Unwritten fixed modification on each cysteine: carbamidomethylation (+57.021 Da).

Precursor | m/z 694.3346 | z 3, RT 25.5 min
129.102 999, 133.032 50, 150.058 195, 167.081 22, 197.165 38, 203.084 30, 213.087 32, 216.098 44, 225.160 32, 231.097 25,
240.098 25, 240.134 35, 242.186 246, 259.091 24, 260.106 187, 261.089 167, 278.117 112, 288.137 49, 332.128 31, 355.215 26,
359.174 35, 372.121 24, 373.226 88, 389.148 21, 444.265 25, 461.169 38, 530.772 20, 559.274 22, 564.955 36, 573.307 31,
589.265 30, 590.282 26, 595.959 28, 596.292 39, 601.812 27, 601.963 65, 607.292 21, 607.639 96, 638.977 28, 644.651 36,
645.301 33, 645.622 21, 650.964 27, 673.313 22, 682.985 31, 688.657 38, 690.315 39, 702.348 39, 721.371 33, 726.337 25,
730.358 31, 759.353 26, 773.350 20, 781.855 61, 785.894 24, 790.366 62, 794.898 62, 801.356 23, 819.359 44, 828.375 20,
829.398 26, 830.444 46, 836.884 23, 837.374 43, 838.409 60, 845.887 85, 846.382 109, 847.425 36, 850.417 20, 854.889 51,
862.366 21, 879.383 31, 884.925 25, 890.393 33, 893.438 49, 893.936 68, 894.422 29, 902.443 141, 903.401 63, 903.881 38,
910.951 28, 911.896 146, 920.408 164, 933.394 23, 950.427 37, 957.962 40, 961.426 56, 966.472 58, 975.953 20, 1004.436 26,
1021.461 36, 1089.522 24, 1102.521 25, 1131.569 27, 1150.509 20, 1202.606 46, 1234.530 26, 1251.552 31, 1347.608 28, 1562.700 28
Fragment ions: y1 (150.058), y2 (278.117), y7 (879.383), y8 (950.427), y9 (1021.461), y10 (1150.509), y11 (1251.552), y15 2+ (854.889), y16 2+ (920.408), b2 (242.186), b3 (373.226), b4 (444.265), b5 (573.307), b6 (702.348), b7 (830.444), b9 2+ (530.772), b10 (1131.569), b11 (1202.606), b11 2+ (601.812), b14 2+ (794.898), b15 2+ (838.409), b16 2+ (902.443), b17 2+ (966.472), y2-H2O (260.106), y2-NH3 (261.089), y3-NH3 (389.148), y7-NH3 (862.366), y8-NH3 (933.394), y9-NH3 (1004.436), y11-NH3 (1234.530), y15-H2O 2+ (845.887), y15-NH3 2+ (846.382), y16-NH3 2+ (911.896), b2-NH3 (225.160), b3-H2O (355.215), b13-H2O 2+ (721.371), b14-H2O 2+ (785.894), b16-H2O 2+ (893.438), b16-NH3 2+ (893.936), b17-NH3 2+ (957.962), prec-NH3 3+ (688.657), internal MA (203.084), internal TE-H2O (213.087), internal SQ (216.098), internal TE (231.097), internal EE (259.091), internal MAE (332.128), internal MAEE (461.169)
Candidates, best first: {"LKMAEEKTEAAKEESQQM": "high, 99%"}
PTMs: none
Chemical formula: C85H145N23O33S2
Error: +0.2 ppm
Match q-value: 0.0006
Protein: Eukaryotic translation initiation factor 3 subunit A (EIF3A, Q14152)
Termini: one end was not made by the enzyme
Order not shown by the fragments: L1-K2, K12-E14

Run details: Material from Homo sapiens was analysed. Sample details: strain: HEK 293T; extract: chymotrypsin digest. enzyme=chymotrypsin. Mass spectrometer: Q Exactive. Fragmentation method: HCD.